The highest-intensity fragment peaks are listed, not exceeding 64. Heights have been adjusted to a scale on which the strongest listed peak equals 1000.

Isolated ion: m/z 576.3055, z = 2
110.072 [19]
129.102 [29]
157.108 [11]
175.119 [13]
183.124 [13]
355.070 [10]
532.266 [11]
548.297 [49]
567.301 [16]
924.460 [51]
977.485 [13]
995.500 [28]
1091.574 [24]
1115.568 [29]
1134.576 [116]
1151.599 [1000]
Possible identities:
1. RAPSIHGGSGGR, probability 0.90
Formula: C46H78N20O15 | Mass error: +0.8 ppm | Protein's organism: Mus musculus
Peaks accounted for: 110.072 (Imm-H); 157.108 (y1-H2O); 175.119 (y1); 567.301 (p-H2O++); 924.460 (y10); 977.485 (b11); 995.500 (y11); 1151.599 (p)

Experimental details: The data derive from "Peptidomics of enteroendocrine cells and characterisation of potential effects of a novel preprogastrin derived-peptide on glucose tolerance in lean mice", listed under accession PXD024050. Species: Mus musculus. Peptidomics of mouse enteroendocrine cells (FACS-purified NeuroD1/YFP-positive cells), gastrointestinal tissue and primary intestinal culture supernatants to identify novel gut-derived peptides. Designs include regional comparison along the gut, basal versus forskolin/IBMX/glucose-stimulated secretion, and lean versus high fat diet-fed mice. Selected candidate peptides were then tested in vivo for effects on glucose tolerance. The analysis was done without digesting the sample with a protease. Instrument = Q Exactive.